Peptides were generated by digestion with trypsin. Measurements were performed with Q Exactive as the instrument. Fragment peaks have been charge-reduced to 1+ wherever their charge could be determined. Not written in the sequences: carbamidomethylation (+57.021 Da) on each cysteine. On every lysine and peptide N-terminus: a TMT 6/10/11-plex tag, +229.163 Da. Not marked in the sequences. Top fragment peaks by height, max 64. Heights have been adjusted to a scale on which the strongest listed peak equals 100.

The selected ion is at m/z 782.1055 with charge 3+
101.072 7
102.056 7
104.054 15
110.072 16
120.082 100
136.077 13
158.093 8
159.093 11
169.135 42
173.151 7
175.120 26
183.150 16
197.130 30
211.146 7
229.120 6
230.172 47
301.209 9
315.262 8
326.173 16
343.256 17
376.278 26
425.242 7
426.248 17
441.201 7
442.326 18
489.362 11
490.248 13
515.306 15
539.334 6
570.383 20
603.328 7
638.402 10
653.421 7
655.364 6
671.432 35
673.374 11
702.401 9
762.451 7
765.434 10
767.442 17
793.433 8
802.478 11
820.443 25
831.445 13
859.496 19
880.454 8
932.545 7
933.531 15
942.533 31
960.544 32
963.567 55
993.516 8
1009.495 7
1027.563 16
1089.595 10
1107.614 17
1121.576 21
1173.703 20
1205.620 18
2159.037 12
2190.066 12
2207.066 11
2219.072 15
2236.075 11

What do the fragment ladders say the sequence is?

The precursor ion at m/z 782.1055 carries charge 3+, so its neutral mass is 2343.295 Da.

y-ion ladder, read starting at the C-terminus, from H2O plus a proton (19.018):
y1 175.120: +156.102 = R
y? 490.248: +315.128 = a gap that could be E + W
y? 603.328: +113.080 = L/I
y? 702.401: +99.073 = V
y? 831.445: +129.044 = E
y? 1027.563: +196.118 = a gap that could be P + V
From the final y ion to the whole peptide (MH+): 1316.74 = a gap (residues unknown)

Beginning at a proton (1.007), read the b ions from the N-terminus:
b1 343.256: +342.249 = L/I with the terminal +229.16
b2 442.326: +99.070 = V
b3 570.383: +128.057 = Q
b4 671.432: +101.049 = T
b5 802.478: +131.046 = M
b6 859.496: +57.018 = G
b7 960.544: +101.048 = T
b8 1107.614: +147.070 = F

The complement of y 1027.563 lies 210.13 from b 1107.614: a gap that could be L/I + P

These singly charged ions give only part of the sequence: LVQTMGTF[210.13][196.118]EVL[315.128]R. I and L are not distinguished.

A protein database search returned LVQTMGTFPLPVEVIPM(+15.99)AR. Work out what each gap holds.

PL accounts for the 210.13 gap (calc. 210.137).
PV accounts for the 196.118 gap (calc. 196.121).
PM(+15.99)A accounts for the 315.128 gap (calc. 315.125).
Calculated mass 2343.290 Da; observed 2343.295 Da.

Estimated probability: 99%
Assigned peaks: imm(Q) at 101.072; imm(E) at 102.056; imm(M) at 104.054; imm(F) at 120.082; y1-NH3 at 158.093; int. PV-CO at 169.135; y1 at 175.120; int. PL-CO at 183.150; int. PV at 197.130; int. PL at 211.146; int. VE at 229.120; intact tag at 230.172; a1 at 315.262; int. PVE at 326.173; b1 at 343.256; int. PVEV at 425.242; y4-CH4SO at 426.248; b2 at 442.326; y4 at 490.248; y5-CH4SO at 539.334; b3 at 570.383; y5 at 603.328; y6-CH4SO at 638.402; b4-H2O at 653.421; b4 at 671.432; y6 at 702.401; y7-CH4SO at 767.442; b5 at 802.478; y7 at 831.445; b6 at 859.496; a7 at 932.545; b7-H2O at 942.533; b7 at 960.544; y9-CH4SO at 963.567; y9 at 1027.563; b8-H2O at 1089.595; b8 at 1107.614; y11-CH4SO at 1173.703